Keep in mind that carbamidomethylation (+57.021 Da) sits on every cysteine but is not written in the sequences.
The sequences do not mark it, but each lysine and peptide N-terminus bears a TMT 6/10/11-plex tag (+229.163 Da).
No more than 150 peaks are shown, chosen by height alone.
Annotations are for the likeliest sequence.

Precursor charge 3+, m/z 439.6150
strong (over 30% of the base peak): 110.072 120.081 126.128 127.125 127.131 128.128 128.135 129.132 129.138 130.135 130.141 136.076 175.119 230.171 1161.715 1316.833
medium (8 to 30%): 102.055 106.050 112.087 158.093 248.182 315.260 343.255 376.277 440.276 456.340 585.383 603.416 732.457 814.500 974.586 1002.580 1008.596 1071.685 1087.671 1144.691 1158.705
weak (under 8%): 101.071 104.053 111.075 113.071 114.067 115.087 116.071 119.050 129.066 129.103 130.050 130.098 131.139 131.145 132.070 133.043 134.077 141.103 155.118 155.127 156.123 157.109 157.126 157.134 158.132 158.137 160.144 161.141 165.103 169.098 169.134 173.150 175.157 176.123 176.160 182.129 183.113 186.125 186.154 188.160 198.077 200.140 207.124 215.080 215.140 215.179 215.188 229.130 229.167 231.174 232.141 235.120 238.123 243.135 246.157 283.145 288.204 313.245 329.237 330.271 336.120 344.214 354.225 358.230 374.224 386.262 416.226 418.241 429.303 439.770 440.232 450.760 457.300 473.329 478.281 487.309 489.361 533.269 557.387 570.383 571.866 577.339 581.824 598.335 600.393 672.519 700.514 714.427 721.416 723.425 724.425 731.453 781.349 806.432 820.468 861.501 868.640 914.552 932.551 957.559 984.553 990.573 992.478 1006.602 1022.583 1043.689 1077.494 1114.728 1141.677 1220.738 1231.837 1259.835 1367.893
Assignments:
102.055: immonium E
112.087: immonium R-NH3
126.128: tag reporter
127.125: tag reporter
127.131: tag reporter
128.128: tag reporter
128.135: tag reporter
129.132: tag reporter
129.138: tag reporter
130.135: tag reporter
130.141: tag reporter
131.139: tag reporter
131.145: tag reporter
157.109: y1-H2O
158.093: y1-NH3
175.119: y1
176.123: y1 iso1
229.130: y2-NH3
230.171: tag ion
231.174: tag ion iso1
246.157: y2
315.260: a1
343.255: b1
456.340: b2
557.387: a3
571.866: b6^2+
585.383: b3
603.416: y3
714.427: b4
732.457: y4
861.501: y5
957.559: y6-NH3
974.586: y6
1043.689: a5
1071.685: b5
1316.833: parent
Interpretation: ILEEKAR - uncertain; alternatively IIEEKAR - uncertain
I/L variants: identical fragment masses.

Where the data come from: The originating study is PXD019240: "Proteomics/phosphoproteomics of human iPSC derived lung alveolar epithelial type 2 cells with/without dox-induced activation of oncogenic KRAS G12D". organism=Homo sapiens. Conditions of this sample: strain: iPSC line with NKX2-1 GFP and SFTPC tdTomato reporters; material: iPSC-derived alveolar epithelial type 2 cells; genotype: doxycycline-inducible KRAS G12D in AAVS1; extract: whole proteome; tmt mix: doxycycline vs vehicle. Proteolytic enzyme: trypsin. The mass spectrometer was Q Exactive HF-X. Charge deconvolution was applied to those fragments whose charge was readable.